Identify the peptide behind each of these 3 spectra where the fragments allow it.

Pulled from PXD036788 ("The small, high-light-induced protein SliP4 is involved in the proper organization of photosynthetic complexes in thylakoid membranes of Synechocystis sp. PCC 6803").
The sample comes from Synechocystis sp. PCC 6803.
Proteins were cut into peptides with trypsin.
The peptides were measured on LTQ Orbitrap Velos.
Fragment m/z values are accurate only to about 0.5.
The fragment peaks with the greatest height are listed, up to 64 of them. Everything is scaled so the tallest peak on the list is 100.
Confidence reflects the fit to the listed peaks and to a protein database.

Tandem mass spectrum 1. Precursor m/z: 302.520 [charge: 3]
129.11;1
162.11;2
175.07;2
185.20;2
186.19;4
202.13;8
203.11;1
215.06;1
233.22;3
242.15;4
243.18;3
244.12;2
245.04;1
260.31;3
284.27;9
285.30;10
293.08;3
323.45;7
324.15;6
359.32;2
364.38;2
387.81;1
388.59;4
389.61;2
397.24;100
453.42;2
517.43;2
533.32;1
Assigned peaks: no ion series assigned
Best match: unidentified

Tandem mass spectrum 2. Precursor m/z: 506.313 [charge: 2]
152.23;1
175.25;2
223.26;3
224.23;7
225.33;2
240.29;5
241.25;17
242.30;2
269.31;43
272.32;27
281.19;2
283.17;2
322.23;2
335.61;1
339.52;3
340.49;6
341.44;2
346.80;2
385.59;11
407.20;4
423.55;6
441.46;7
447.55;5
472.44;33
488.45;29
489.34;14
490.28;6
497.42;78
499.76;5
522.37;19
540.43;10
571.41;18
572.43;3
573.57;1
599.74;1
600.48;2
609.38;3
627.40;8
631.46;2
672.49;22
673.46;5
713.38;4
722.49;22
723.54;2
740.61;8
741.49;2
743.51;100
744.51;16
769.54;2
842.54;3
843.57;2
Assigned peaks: {"522.37": "b5", "609.38": "b6", "722.49": "b7", "571.41": "y5-H2O", "497.42": "parent-H2O++", "723.54": "b7 isotope"}
Best match: LPLVVSLDR (confidence 35%)

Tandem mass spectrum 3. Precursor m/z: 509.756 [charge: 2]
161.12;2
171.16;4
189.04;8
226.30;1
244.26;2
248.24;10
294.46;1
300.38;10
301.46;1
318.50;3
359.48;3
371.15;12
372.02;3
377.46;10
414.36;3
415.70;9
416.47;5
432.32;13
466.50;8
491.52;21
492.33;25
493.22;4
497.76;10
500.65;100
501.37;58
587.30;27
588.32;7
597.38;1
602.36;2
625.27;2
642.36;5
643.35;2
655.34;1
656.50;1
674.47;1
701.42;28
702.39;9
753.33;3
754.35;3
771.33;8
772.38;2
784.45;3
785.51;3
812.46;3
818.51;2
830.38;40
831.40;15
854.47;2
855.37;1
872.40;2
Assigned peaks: {"248.24": "y2", "377.46": "y3", "587.30": "y5", "701.42": "y6", "830.38": "y7", "415.70": "y7++", "466.50": "y8++", "189.04": "b2", "432.32": "b4", "642.36": "b6", "771.33": "b7", "872.40": "b8", "812.46": "y7-H2O", "171.16": "b2-H2O", "414.36": "b4-H2O", "753.33": "b7-H2O", "754.35": "b7-NH3", "500.65": "parent-H2O++", "588.32": "y5 isotope", "643.35": "b6 isotope", "702.39": "y6 isotope", "772.38": "b7 isotope", "831.40": "y7 isotope"}
Best match: STENPIETK (confidence 98%)
Monoisotopic mass: 1017.4979 Da; Bonds covered: 7 of 8; Stretches of unproven order: P5-I6